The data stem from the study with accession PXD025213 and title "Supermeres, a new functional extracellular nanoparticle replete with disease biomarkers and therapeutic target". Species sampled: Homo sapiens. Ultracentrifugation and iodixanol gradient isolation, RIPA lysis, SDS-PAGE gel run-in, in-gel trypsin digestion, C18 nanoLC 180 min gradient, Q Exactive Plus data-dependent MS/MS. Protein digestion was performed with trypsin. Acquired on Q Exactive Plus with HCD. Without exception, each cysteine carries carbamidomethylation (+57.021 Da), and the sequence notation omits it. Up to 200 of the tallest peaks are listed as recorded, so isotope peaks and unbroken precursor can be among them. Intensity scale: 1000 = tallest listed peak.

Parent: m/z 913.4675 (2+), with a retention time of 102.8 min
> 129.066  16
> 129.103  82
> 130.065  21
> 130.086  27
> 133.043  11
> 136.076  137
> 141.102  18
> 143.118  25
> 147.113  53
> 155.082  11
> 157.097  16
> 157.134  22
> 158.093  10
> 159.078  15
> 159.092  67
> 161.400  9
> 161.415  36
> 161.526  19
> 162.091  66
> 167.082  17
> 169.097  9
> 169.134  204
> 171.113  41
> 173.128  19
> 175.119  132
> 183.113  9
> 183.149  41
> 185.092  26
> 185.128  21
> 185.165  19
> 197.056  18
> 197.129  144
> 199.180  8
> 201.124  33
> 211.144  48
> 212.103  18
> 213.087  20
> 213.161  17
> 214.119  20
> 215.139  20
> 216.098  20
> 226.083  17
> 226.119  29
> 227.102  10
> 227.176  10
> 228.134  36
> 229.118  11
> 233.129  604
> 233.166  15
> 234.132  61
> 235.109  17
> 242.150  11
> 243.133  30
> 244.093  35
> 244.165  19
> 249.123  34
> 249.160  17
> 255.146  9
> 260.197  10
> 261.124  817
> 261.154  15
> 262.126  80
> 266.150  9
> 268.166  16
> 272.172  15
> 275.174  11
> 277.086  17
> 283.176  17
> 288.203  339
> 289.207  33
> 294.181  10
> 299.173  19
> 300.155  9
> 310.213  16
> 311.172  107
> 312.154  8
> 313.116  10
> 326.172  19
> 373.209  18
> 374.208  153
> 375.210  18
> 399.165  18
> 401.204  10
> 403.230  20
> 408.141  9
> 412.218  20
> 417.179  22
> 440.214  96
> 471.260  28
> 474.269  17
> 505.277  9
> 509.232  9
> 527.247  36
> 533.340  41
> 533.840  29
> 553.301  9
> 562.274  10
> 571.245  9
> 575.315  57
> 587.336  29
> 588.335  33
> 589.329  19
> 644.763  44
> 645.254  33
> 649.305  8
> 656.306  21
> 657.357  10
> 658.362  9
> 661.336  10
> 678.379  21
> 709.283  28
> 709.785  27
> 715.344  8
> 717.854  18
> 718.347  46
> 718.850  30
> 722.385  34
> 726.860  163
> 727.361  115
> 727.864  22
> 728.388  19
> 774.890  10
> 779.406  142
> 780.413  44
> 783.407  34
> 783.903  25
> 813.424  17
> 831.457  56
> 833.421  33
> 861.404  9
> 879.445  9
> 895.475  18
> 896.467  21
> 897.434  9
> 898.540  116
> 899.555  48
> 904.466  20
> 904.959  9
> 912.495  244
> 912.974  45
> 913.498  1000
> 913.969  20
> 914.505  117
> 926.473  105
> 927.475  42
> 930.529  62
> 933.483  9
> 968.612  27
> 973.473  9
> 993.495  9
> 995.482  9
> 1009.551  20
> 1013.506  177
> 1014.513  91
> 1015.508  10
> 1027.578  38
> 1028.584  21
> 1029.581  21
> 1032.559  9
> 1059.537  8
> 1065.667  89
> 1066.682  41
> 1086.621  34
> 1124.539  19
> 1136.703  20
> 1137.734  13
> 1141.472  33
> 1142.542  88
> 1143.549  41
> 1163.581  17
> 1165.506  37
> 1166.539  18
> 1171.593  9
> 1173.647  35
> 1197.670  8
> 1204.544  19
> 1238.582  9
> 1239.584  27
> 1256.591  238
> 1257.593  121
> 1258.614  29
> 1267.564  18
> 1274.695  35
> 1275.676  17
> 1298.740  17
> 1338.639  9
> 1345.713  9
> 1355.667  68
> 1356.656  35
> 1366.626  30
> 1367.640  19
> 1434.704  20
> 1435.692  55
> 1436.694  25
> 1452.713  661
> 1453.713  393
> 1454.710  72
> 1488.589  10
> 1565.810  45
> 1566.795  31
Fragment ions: 175.119 [y1] | 288.203 [y2] | 403.230 [y3] | 474.269 [y4] | 575.315 [y5] | 722.385 [y6] | 779.406 [y7] | 926.473 [y8] | 1013.506 [y9] | 1142.542 [y10] | 1256.591 [y11] | 1355.667 [y12] | 1452.713 [y13] | 726.860 [y13^2+] | 1565.810 [y14] | 783.407 [y14^2+] | 261.124 [b2] | 374.208 [b3] | 471.260 [b4] | 158.093 [y1-17] | 1124.539 [y10-18] | 1238.582 [y11-18] | 1338.639 [y12-17] | 1434.704 [y13-18] | 1435.692 [y13-17] | 717.854 [y13-18^2+] | 718.347 [y13-17^2+] | 774.890 [y14-17^2+] | 233.129 [a2] | 169.134 [int. PV-28] | 183.149 [int. LP-28] | 197.129 [int. PV] | 201.124 [int. DL-28] | 211.144 [int. LP] | 214.119 [int. VN] | 216.098 [int. NE-28] | 226.083 [int. NE-18] | 229.118 [int. DL] | 235.109 [int. SF] | 244.093 [int. NE] | 249.123 [int. FT] | 300.155 [int. ADL] | 310.213 [int. LPV] | 311.172 [int. PVN] | 401.204 [int. TADL] | 440.214 [int. PVNE] | 527.247 [int. PVNES] | 136.076 [immonium Y] | 234.132 [a2 iso1] | 262.126 [b2 iso1] | 289.207 [y2 iso1] | 375.210 [b3 iso1] | 718.850 [y13-17^2+ iso1] | 727.361 [y13^2+ iso1] | 727.864 [y13^2+ iso2] | 780.413 [y7 iso1] | 783.903 [y14^2+ iso1] | 927.475 [y8 iso1] | 1014.513 [y9 iso1] | 1015.508 [y9 iso2] | 1143.549 [y10 iso1] | 1257.593 [y11 iso1] | 1436.694 [y13-17 iso1] | 1453.713 [y13 iso1] | 1454.710 [y13 iso2]
Plausible peptides:
1) [+26.0157]-AYLPVNESFGFTADLR (85%)
2) something else (15%)
Error: +8.6 ppm
Share of listed intensity explained: 59%